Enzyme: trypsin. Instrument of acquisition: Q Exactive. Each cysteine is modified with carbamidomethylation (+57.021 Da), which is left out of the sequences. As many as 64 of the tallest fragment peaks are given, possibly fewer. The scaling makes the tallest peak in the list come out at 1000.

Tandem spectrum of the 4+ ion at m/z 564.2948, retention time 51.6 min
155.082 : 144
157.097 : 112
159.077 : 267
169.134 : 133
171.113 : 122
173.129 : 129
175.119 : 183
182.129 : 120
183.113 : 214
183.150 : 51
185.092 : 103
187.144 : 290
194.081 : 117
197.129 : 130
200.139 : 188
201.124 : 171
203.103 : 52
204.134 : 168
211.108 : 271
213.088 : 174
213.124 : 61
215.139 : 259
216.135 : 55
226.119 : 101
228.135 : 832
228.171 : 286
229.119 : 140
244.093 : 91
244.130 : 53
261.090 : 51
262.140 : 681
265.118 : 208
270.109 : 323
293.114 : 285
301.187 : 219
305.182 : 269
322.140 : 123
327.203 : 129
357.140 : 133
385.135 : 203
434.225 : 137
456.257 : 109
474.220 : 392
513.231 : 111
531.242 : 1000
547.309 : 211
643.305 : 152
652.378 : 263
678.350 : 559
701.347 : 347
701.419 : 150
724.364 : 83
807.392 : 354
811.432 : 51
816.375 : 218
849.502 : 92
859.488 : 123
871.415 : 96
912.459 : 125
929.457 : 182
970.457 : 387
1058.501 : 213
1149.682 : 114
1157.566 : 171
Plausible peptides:
1) VQVKPSGDASKVEIDGLGPDDK (99%)
Theoretical neutral mass: 2253.1489 Da
Backbone bonds with an ion: 11 of 21
Precursor neutral mass: 2253.150 Da
Order not shown by the fragments: V1-Q2, K4-D8, A9-K11, G16-L17, P19-D20, D21-K22
Fragment annotation: 155.082 [internal-GP], 157.097 [internal-PS-CO], 159.077 [internal-AS], 171.113 [internal-GL], 185.092 [internal-PS], 200.139 [a2], 201.124 [internal-VE-CO], 211.108 [b2-NH3], 213.088 [internal-PD], 216.135 [internal-SK], 228.135 [b2], 228.171 [internal-VK], 229.119 [internal-VE], 244.093 [internal-GDA], 244.130 [y2-H2O], 262.140 [y2], 270.109 [internal-GPD], 327.203 [b3], 357.140 [internal-PSGD], 385.135 [internal-GPDD], 474.220 [y4], 513.231 [y5-H2O], 531.242 [y5], 701.347 [y7], 811.432 [b8], 816.375 [y8], 929.457 [y9], 1058.501 [y10], 1157.566 [y11]